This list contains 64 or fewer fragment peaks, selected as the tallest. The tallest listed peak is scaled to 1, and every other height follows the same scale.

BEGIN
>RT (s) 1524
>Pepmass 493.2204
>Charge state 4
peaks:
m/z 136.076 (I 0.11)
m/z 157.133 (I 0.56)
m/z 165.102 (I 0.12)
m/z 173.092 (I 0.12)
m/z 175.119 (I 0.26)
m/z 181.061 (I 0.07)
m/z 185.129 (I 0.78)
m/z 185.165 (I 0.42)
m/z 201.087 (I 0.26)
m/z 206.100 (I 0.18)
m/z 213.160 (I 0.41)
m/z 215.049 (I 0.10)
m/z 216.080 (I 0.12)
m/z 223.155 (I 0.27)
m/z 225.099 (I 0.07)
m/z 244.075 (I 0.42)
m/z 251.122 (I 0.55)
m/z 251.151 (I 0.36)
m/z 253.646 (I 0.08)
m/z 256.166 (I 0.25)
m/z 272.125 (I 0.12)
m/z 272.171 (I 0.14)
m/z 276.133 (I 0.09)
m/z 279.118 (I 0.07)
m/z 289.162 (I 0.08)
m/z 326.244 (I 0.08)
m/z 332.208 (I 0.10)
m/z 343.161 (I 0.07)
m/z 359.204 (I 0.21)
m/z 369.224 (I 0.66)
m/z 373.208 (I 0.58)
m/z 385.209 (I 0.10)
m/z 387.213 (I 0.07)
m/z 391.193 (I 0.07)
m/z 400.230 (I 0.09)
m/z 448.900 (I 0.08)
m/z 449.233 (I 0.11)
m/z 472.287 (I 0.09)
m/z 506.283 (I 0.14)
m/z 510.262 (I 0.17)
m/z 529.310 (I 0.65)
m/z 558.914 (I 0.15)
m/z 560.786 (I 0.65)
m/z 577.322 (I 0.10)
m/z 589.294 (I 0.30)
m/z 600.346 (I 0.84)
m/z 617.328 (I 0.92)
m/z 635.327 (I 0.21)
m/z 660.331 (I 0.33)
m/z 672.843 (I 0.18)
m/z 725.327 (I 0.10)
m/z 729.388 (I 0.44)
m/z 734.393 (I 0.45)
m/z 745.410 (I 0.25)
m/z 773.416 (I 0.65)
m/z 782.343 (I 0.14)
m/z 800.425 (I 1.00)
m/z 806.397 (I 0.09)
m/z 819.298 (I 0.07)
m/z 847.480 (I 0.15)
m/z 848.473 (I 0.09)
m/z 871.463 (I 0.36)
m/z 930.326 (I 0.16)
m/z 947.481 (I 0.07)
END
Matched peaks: 136.076 = Y immonium | 175.119 = y1 | 251.122 = a2 | 253.646 = y4^2 | 272.171 = y2 | 279.118 = b2 | 289.162 = y5^2 | 369.224 = y3 | 373.208 = y7^2 | 391.193 = y11^3 | 506.283 = y4 | 577.322 = y5 | 725.327 = y13^2 | 745.410 = y7 | 782.343 = y14^2 | 947.481 = y9
Call: MFQNYDSHSDPAAHPPR - 0.99
Monoisotopic mass: 1968.8537 Da; Explained intensity: 20%; Backbone bonds with an ion: 11 of 16; Protein match: Peptidase M24 (Pden_2193, A1B441); Residues: 1-17; Organism: Paracoccus denitrificans; Order not fixed by the main ion series: M1-F2, Y5-D6, S7-H8, S9-D10, P11-A12
Probable second peptide in the scan: IVIAGPSGSGK (2+), giving 213.160 = b2 | 326.244 = b3 | 589.294 = y7 | 660.331 = y8 | 773.416 = y9

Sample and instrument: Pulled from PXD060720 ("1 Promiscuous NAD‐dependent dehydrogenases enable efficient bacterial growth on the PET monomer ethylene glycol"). Organism: Paracoccus denitrificans SD1. Conditions of this sample: material: cells. The protease used was trypsin. Fragment spectra were generated by HCD and measured on Orbitrap Exploris 480.